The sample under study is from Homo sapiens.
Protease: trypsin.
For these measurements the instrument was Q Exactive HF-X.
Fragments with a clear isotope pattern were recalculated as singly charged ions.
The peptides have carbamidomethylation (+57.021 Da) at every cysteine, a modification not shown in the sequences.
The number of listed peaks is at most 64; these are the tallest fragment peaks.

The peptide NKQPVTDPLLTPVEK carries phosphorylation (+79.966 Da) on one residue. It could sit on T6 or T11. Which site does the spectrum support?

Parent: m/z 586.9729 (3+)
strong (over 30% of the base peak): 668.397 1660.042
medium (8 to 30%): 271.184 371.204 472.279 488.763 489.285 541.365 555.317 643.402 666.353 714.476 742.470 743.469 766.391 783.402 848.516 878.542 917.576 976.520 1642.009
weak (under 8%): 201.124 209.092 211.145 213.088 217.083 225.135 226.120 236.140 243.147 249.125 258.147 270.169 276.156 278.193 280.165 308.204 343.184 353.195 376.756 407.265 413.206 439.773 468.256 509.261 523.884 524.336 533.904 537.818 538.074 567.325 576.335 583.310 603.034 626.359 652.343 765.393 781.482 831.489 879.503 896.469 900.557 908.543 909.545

Take y8++ at 488.763, b7 at 783.402 and y8 at 976.520: this evidence fits T11 and not T6. The peptide is NKQPVTDPLLT(ph)PVEK, with the modification on T11.

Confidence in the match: 99%
Annotation: b2-H2O 225.135, b2-NH3 226.120, b2 243.147, y2-H2O 258.147, y2 276.156, b3-H2O 353.195, b3 371.204, internal PVTD 413.206, y8-H3PO4++ 439.773, b4 468.256, y4 472.279, y8++ 488.763, y5-H3PO4 555.317, b5 567.325, y6-H3PO4 668.397, b7-H2O 765.393, y7-H3PO4 781.482, b7 783.402, y8-H3PO4 878.542, y8 976.520